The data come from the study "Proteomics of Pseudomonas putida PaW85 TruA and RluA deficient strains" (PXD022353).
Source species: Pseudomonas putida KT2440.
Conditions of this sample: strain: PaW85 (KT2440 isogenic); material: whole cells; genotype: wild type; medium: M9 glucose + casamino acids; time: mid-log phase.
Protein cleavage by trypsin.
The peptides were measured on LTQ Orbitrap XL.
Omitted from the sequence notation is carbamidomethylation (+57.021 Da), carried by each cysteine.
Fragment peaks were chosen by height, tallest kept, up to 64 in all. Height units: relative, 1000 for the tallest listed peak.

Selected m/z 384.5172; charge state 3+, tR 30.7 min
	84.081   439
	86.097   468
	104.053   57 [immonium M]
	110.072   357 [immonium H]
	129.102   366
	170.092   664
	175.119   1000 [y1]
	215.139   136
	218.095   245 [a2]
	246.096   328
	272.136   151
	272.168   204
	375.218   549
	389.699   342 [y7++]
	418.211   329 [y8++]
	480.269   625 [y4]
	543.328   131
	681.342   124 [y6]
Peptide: NMAGPSNPHAR
Match confidence: very strong
Other candidates: -
PTMs: none
Molecular formula: C46H74N18O15S
Precursor mass error: -0.4 ppm
Share of listed intensity explained: 47%
Cleavages seen: 5 of 10
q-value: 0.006
Protein: aconitate hydratase (acnA-II, Q88KF4)
Measured neutral mass: 1150.530 Da
Residues the ladder does not order: N1-A3, S6-N7, P8-A10